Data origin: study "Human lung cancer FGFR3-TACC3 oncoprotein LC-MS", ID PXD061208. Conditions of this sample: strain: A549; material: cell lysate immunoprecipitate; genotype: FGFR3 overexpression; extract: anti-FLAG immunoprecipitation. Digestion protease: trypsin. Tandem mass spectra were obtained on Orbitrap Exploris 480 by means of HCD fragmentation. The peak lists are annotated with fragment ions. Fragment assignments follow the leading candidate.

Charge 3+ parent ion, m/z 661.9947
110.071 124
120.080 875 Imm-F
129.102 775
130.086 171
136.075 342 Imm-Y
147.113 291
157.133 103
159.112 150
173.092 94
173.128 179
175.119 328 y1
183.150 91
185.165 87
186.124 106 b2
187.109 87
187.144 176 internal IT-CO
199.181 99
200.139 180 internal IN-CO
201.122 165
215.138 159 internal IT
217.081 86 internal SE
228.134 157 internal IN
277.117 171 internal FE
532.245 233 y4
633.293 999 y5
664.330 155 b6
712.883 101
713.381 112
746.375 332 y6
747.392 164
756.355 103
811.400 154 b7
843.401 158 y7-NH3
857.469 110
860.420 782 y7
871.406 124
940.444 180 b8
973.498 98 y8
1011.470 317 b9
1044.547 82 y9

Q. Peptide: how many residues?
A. Residues: 17.

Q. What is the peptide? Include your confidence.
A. GKYSEVFEAINITNNER [0.99]

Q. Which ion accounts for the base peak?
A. mz=633.293; ion=y5; description=the last 5 residues (TNNER), charge 1+

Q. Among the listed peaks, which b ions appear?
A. b2, b6, b7, b8 and b9.

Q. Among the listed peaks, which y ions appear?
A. y1, y4, y5, y6, y7, y8 and y9.

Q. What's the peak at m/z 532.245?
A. m/z 532.245 = y4; the last 4 residues (NNER), charge 1+.